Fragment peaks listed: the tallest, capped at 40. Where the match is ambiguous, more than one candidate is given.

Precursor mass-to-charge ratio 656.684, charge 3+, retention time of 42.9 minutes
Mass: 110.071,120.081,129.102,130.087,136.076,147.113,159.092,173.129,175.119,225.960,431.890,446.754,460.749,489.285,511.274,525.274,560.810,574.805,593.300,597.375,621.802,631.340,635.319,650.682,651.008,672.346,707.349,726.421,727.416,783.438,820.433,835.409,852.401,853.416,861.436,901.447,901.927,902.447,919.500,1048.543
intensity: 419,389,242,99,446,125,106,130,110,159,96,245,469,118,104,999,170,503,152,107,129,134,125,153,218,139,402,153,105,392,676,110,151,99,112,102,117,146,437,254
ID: RLDIVEGHEVLMSLNSR (prob. 0.99)
Observed mass: 1967.030 Da | Specificity: one end was not made by the enzyme | Order not shown by the fragments: R1-V5, M12-S13, L14-S16
Annotation: imm H = 110.071, y1 = 175.119, b8(2+) = 460.749, y4 = 489.285, b9(2+) = 525.274, b10(2+) = 574.805, y10(2+) = 593.300, b5 = 597.375, b11(2+) = 631.340, prec-18(3+) = 650.682, prec-17(3+) = 651.008, y6 = 707.349, b6 = 726.421, b7 = 783.438, y7 = 820.433, y8 = 919.500, y9 = 1048.543

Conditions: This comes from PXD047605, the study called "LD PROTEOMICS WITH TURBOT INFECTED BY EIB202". Sample source (organism): Scophthalmus maximus. Sample details: material: liver lipid droplets; time: 48 hours post-injection; treatment: PBS injection (control). Proteins were cut into peptides with trypsin. Instrument: Q Exactive HF (fragmentation by HCD).